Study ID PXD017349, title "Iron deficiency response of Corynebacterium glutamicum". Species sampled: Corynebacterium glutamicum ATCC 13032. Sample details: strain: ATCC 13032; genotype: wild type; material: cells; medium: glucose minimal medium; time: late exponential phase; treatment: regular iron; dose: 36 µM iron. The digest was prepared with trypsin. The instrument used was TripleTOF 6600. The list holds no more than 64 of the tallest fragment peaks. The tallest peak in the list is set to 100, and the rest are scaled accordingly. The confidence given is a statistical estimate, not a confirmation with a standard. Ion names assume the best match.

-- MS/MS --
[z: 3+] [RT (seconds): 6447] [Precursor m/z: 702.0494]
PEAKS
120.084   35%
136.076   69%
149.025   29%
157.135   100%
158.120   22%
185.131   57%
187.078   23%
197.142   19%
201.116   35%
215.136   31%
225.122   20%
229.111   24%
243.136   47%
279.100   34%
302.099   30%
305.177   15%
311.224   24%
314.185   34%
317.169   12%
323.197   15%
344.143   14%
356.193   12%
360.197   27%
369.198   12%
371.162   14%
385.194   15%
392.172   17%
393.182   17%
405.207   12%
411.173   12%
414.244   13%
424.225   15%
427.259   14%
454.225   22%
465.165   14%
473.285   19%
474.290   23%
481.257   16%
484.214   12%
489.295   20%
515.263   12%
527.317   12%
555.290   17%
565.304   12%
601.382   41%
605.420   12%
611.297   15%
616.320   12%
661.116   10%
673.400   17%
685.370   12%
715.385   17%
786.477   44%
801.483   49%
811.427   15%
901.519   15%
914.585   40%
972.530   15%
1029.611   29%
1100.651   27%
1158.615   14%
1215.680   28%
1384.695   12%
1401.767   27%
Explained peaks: 136.076 immonium Y, 157.135 a2, 185.131 b2, 302.099 int DAD, 427.259 b4, 465.165 int YDAD, 601.382 y5, 914.585 y8, 1029.611 y9, 1100.651 y10, 1215.680 y11
Match: AIELLYDADADLSLIQGRK
Certainty: probable, 90%
Mods: none
Calculated monoisotopic mass: 2103.1212 Da
Error: +2.5 ppm
Explained intensity: 30%
Bonds covered: 7 of 18
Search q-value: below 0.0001
Protein: Ketol-acid reductoisomerase (NADP(+)) (ilvC, Q57179)
Protein positions: 2-20
Taxon: Corynebacterium glutamicum
Measured neutral mass: 2103.126 Da
Order not shown by the fragments: A1-I2, E3-L4, L5-A8, L12-L14, I15-K19